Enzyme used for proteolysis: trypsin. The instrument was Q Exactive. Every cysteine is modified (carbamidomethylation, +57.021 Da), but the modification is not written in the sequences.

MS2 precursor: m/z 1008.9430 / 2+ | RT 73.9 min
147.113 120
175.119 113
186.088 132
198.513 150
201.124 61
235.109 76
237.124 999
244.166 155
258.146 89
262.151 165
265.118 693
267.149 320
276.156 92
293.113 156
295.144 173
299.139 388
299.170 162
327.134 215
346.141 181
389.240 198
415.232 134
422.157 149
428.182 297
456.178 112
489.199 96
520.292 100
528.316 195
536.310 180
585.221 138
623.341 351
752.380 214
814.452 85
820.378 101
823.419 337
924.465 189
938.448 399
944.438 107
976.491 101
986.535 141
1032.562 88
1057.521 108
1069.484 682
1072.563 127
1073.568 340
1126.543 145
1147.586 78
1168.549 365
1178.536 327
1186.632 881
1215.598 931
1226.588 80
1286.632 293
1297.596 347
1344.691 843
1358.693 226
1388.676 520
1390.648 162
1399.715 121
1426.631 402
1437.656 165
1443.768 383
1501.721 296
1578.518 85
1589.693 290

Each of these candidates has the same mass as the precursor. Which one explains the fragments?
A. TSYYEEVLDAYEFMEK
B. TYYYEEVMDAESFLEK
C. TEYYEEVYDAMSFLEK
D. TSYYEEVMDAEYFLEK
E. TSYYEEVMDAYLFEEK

Candidate B. How many b and y ions does each candidate match? 2 for A, 15 for B, 5 for C, 4 for D and 2 for E.

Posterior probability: 99%
Explained peaks: y1 at 147.113, y2 at 276.156, y3 at 389.240, y4 at 536.310, y5 at 623.341, y6 at 752.380, y7 at 823.419, y8 at 938.448, y9 at 1069.484, y10 at 1168.549, y11 at 1297.596, y12 at 1426.631, y13 at 1589.693, b2 at 265.118, b3 at 428.182, y2-H2O at 258.146, a2 at 237.124, VMD internal at 346.141, YEE internal at 422.157, YYE internal at 456.178, EEVM internal at 489.199, YYEE internal at 585.221